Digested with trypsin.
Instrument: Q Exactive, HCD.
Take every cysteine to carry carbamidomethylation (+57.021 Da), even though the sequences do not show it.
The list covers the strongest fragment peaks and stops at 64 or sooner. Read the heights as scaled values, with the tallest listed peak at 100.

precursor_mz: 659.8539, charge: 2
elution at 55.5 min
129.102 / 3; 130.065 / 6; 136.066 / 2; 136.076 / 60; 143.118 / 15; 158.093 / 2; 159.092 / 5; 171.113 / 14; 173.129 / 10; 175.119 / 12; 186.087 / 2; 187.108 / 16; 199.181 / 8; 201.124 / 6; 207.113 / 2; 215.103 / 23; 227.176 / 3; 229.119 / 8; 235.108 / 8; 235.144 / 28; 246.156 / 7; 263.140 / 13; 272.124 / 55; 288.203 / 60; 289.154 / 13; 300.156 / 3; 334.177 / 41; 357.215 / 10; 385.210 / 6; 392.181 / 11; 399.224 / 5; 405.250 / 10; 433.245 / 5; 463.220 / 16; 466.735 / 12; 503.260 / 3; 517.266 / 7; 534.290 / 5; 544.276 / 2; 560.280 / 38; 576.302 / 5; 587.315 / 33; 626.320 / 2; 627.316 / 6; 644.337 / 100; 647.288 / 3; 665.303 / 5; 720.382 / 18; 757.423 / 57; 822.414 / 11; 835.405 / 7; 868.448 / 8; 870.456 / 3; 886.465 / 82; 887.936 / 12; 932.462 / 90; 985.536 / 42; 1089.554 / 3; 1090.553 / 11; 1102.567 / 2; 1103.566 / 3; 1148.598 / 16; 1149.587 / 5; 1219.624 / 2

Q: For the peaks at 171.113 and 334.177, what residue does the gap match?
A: Taking the difference yields 163.064, in agreement with tyrosine (Y), residue mass 163.063.

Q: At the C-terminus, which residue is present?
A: Arginine, R.

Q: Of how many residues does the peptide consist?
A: Residues: 12.

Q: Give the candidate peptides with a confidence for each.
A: {"VAYVEIGPSDIR": "near certain"}

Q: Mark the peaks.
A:
136.076  Y immonium
143.118  a2
158.093  y1-17
171.113  b2
175.119  y1
201.124  int(VE-28)
207.113  int(AY-28)
229.119  int(VE)
235.108  int(AY)
235.144  int(YV-28)
263.140  int(YV)
288.203  y2
300.156  int(EIG)
334.177  b3
392.181  int(YVE)
399.224  int(VEIG)
405.250  a4
433.245  b4
463.220  int(AYVE)
544.276  b5-18
587.315  y5
626.320  y6-18
627.316  y6-17
644.337  y6
757.423  y7
868.448  y8-18
886.465  y8
985.536  y9
1148.598  y10
1219.624  y11
Another precursor seems to contribute: DVGIPDNFGQVR (2+, m/z 658.83): b2 215.103, b3 272.124, b4 385.210, y6 720.382, y7 835.405, y8 932.462, y10 1102.567